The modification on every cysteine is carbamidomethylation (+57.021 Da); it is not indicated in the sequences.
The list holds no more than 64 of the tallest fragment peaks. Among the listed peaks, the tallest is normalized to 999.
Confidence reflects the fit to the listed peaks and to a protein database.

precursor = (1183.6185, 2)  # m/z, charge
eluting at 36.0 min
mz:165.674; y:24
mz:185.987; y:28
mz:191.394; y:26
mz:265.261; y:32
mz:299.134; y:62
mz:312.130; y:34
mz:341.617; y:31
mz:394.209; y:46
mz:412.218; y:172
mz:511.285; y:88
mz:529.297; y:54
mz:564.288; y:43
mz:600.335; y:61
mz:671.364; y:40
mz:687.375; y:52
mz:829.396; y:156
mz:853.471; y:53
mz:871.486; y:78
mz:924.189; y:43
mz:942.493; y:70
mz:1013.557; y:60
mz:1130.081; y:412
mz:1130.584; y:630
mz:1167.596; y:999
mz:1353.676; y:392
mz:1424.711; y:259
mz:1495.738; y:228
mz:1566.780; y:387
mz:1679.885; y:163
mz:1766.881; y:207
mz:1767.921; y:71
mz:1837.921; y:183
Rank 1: SALSAVASLAAAWPQLHQGCSLK (0.99)
Mods: only the fixed ones; Monoisotopic mass: 2365.2213 Da; Matched intensity: 71%; Backbone bonds with an ion: 11 of 22; Species: Homo sapiens
Peak annotations: 412.218 is b5-H2O | 511.285 is b6-H2O | 529.297 is b6 | 564.288 is y5 | 600.335 is b7 | 687.375 is b8 | 829.396 is y7 | 853.471 is b10-H2O | 871.486 is b10 | 942.493 is y8 | 1013.557 is b12 | 1167.596 is y10 | 1353.676 is y11 | 1424.711 is y12 | 1495.738 is y13 | 1566.780 is y14 | 1679.885 is y15 | 1766.881 is y16 | 1837.921 is y17

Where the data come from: The sample derives from Homo sapiens. MS2 fragmentation method: HCD.